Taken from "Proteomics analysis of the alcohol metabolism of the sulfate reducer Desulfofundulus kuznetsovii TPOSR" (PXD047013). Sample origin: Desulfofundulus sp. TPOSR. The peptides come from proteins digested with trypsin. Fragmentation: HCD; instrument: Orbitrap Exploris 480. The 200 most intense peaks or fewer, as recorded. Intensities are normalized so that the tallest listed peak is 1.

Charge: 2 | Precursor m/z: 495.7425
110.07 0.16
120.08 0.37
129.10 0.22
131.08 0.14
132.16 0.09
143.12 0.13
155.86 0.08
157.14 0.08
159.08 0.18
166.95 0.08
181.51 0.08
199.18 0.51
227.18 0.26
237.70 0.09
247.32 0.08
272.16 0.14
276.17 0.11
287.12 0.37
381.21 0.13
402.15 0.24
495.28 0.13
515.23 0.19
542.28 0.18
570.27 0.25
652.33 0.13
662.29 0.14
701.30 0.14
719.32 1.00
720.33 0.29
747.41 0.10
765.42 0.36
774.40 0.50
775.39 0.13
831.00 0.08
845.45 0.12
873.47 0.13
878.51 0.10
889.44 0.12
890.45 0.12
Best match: TGIGFLDHM
Reliability: 0.99
Molecular formula: C44H67N11O13S | Error: +6.4 ppm | Bonds covered: 7 of 8 | From protein: Imidazoleglycerol-phosphate dehydratase (hisB, A0A1M6IUN1) | Protein positions: 37-45 | Measured neutral mass: 989.470 Da | Specificity: one end was not made by the enzyme
Annotated peaks: Imm-H (110.07), Imm-F (120.08), a2 (131.08), b2 (159.08), b3 (272.16), y2 (287.12), y3 (402.15), y4 (515.23), y5 (662.29), y6-H2O (701.30), y6 (719.32), y6 M+1 (720.33), y8 (889.44), y8 M+1 (890.45)